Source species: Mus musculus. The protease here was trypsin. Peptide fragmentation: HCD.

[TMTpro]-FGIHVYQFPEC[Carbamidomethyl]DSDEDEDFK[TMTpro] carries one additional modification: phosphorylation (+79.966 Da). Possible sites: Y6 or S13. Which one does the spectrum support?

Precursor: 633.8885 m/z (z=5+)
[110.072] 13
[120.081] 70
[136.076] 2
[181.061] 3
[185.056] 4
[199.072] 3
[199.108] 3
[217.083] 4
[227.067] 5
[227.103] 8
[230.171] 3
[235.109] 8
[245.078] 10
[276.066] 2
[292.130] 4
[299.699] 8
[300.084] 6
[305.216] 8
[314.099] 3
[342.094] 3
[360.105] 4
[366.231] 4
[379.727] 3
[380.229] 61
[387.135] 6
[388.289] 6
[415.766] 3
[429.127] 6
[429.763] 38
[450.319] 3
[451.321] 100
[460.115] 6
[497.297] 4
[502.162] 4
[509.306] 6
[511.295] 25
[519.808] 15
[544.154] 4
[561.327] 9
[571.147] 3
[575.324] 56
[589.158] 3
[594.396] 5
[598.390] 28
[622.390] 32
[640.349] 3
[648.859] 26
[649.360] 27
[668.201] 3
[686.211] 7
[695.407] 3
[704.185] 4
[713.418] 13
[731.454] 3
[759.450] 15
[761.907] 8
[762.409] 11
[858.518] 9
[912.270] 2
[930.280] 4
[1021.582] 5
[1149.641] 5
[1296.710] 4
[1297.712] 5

Site assignment: S13 ([TMTpro]-FGIHVYQFPEC[Carbamidomethyl]DS[Phospho]DEDEDFK[TMTpro]). b6²⁺ at 511.295, b7²⁺ at 575.324 and b8²⁺ at 648.859 will fit S13 but will not fit Y6.

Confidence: 0.99
Peak labels:
* 110.072 = imm(H)
* 120.081 = imm(F)
* 136.076 = imm(Y)
* 199.108 = int. PE-CO
* 217.083 = int. DE-CO
* 227.067 = int. DE-H2O
* 227.103 = int. PE
* 245.078 = int. DE
* 276.066 = int. C[Carbamidomethyl]D
* 292.130 = int. YQ
* 299.699 = y2²⁺
* 305.216 = intact tag
* 342.094 = int. DED-H2O
* 360.105 = int. DED
* 380.229 = b4²⁺
* 387.135 = int. PEC[Carbamidomethyl]
* 429.763 = b5²⁺
* 451.321 = y1
* 502.162 = int. PEC[Carbamidomethyl]D
* 509.306 = b2
* 511.295 = b6²⁺
* 575.324 = b7²⁺
* 594.396 = a3
* 598.390 = y2
* 622.390 = b3
* 640.349 = b8-NH3²⁺
* 648.859 = b8²⁺
* 649.360 = b8²⁺ iso1
* 695.407 = y3-H2O
* 713.418 = y3
* 731.454 = a4
* 759.450 = b4
* 761.907 = b10²⁺
* 762.409 = b10²⁺ iso1
* 858.518 = b5
* 1021.582 = b6
* 1149.641 = b7
* 1296.710 = b8
* 1297.712 = b8 iso1